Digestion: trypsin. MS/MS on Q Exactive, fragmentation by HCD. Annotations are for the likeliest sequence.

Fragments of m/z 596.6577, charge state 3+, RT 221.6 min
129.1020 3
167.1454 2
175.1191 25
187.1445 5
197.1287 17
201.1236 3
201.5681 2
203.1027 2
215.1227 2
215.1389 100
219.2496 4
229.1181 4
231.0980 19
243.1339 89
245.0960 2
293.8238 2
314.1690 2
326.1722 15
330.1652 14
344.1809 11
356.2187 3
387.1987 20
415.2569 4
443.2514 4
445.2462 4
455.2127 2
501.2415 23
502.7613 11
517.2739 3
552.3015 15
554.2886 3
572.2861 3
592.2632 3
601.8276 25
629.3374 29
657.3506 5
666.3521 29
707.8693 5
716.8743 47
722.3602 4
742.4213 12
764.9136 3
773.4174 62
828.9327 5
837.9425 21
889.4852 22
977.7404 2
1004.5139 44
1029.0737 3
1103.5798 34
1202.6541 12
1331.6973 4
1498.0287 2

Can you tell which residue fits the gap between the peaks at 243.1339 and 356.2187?
Subtraction gives 113.0848, which matches the residue mass of leucine or isoleucine (L/I) (113.0841).

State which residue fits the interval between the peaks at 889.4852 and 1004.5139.
A difference of 115.0287 is observed; it matches aspartate (D), residue mass 115.0269.

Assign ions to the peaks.
175.1191: y1
387.1987: y3
501.2415: y4
629.3374: y5
742.4213: y6
889.4852: y7
445.2462: y7(2+)
1004.5139: y8
502.7613: y8(2+)
1103.5798: y9
552.3015: y9(2+)
1202.6541: y10
601.8276: y10(2+)
1331.6973: y11
666.3521: y11(2+)
716.8743: y12(2+)
773.4174: y13(2+)
837.9425: y14(2+)
243.1339: b2
356.2187: b3
657.3506: y11-18(2+)
707.8693: y12-18(2+)
828.9327: y14-18(2+)
215.1389: a2
201.1236: int EV-28
203.1027: int TE-28
229.1181: int EV
231.0980: int TE
314.1690: int VVD
326.1722: int ELT-18
330.1652: int TEV
344.1809: int ELT
443.2514: int LTEV

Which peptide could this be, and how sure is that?
1. LELTEVVDFLKNPDR [very strong]

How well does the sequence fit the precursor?
theoretical_mz=596.6561; error=+2.7 ppm.

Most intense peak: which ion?
The peak at m/z 215.1389 belongs to a2, i.e. the first 2 residues (LE), charge 1+, minus CO.

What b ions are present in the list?
b2 and b3.

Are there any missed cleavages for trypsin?
The peptide has 1, after K11.